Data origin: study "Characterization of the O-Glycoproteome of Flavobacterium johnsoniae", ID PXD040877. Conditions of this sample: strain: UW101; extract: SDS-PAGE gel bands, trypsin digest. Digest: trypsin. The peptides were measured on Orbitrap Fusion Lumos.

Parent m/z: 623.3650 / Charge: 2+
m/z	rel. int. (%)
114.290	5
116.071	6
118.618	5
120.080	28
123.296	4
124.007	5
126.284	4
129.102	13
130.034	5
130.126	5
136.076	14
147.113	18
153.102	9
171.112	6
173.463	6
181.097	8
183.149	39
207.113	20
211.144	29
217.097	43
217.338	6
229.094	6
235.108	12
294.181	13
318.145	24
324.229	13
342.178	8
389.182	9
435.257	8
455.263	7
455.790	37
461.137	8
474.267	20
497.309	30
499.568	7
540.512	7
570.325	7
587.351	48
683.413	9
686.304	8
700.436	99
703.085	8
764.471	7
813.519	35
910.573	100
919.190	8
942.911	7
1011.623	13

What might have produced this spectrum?
FSTPIILNNVK - confident, 99%

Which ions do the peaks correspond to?
y1: 147.113
y4: 474.267
y5: 587.351
y5^2: 294.181
y6: 700.436
y7: 813.519
y8: 910.573
y8^2: 455.790
y9: 1011.623
b2: 235.108
y1-H2O: 129.102
y5-NH3: 570.325
y6-NH3: 683.413
y9-H2O^2: 497.309
b2-H2O: 217.097
b3-H2O: 318.145
a2: 207.113
internal-PI-CO: 183.149
internal-PI: 211.144
internal-NN: 229.094
internal-PII: 324.229
internal-LNN: 342.178
internal-ILNN: 455.263
Imm-F: 120.080